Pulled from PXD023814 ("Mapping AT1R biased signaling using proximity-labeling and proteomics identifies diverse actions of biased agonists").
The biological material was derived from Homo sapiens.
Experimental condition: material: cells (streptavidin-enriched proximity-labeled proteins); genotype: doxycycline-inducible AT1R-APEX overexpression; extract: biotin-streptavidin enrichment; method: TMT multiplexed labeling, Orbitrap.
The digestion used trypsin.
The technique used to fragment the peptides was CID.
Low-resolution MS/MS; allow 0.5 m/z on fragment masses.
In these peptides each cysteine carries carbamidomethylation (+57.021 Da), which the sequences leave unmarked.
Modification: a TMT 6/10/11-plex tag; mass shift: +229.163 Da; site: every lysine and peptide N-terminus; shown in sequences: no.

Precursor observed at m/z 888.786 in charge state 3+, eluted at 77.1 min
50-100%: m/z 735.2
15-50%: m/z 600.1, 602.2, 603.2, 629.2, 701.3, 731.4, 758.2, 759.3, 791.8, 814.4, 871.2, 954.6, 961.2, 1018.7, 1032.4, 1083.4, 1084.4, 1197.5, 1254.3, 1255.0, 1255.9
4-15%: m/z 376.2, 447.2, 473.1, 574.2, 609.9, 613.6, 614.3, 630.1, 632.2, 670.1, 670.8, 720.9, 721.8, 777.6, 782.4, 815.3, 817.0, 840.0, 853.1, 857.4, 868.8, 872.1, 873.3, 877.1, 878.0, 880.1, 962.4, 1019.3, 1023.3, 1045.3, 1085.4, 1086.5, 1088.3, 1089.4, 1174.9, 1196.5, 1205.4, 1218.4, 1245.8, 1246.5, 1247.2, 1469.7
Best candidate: SGVEVLFNELEIPVEEYSFGR + a sodium ion in place of a proton (+21.982 Da) (site open) (high, 90%)
Protein match: Unconventional myosin-Ib (MYO1B, O43795) | Protein positions: 662-682 | Species: Homo sapiens | Measured neutral mass: 2663.336 Da
Interpreted peaks:
473.1,b3
574.2,a4
602.2,b4
629.2,y5
670.8,b10 2+
701.3,b5
735.2,b11 2+
758.2,y6
782.4,b12-H2O 2+
814.4,b6
815.3,b6 isotope
840.0,b13 2+
1018.7,b16 2+
1032.4,y17 2+
1083.4,y9
1084.4,y9 isotope
1174.9,y20 2+
1196.5,y10
1245.8,b20 2+